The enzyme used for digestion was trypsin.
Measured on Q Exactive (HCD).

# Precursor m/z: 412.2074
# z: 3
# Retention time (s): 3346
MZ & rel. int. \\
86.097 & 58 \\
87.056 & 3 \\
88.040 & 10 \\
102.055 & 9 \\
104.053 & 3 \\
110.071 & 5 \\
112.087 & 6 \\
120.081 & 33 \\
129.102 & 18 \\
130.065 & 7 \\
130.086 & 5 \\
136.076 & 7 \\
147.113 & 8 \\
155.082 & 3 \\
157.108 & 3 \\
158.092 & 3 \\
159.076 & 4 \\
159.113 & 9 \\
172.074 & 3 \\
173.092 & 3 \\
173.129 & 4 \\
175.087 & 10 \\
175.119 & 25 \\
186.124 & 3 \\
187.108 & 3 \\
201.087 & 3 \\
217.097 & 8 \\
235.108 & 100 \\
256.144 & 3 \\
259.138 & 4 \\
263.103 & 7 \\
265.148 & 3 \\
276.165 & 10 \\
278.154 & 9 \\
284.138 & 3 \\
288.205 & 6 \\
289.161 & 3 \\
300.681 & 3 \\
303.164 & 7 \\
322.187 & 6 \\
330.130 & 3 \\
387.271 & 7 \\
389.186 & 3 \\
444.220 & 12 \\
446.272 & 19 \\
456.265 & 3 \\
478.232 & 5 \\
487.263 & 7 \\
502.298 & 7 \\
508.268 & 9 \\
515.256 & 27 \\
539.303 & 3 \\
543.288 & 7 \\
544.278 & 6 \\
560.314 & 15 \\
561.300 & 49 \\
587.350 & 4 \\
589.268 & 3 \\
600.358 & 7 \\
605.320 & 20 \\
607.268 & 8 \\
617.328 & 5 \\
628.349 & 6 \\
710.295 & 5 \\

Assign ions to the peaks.
y1 +K = 147.113, y2 +M = 278.154, y4 +AE = 478.232, y5 +E = 607.268, b3^2+ +SRA = 158.092, b4 +E = 444.220, b5 +A = 515.256, y1-H2O = 129.102, y1-NH3 = 130.086, y3-H2O = 389.186, y5-H2O = 589.268, a5 = 487.263, int. EAE = 330.130, Imm-L/I = 86.097, Imm-E = 102.055, Imm-M = 104.053, Imm-R-NH3 = 112.087

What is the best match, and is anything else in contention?
SRAEAIEAEMK
Probability correct: 99%
Another precursor seems to contribute: RNKGTAPWFR [z=3] - y1 = 175.119, y2 = 322.187, b4 = 456.265, y3 = 508.268, y4 = 605.320, b6 = 628.349